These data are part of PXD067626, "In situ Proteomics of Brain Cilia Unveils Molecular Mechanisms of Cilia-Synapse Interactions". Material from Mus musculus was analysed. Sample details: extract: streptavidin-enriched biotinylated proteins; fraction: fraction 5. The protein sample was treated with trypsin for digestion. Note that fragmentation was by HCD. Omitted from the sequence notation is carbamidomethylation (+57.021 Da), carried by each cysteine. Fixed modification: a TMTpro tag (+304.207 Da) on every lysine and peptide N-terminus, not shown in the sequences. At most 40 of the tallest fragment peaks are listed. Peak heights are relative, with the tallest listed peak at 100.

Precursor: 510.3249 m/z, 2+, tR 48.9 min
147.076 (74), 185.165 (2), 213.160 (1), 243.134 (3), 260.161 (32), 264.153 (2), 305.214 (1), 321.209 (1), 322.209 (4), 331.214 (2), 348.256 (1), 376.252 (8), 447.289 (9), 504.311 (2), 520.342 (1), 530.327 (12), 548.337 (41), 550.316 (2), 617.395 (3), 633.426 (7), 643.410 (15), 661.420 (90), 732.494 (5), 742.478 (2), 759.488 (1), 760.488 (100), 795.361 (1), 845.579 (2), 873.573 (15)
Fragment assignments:
147.076  y1
260.161  y2
376.252  b1
447.289  b2
548.337  b3
661.420  b4
760.488  b5
873.573  b6
243.134  y2-NH3
530.327  b3-H2O
643.410  b4-H2O
742.478  b5-H2O
348.256  a1
520.342  a3
633.426  a4
732.494  a5
845.579  a6
185.165  internal-IV-CO
213.160  internal-IV
305.214  intact tag
Assignment: AATIVIQ (high)
Monoisotopic mass: 1018.6347 Da; Source protein: Unconventional myosin-Va (Myo5a, Q99104); Organism: Mus musculus; Precursor neutral mass: 1018.635 Da; Termini: one end was not made by the enzyme; Stretches of unproven order: none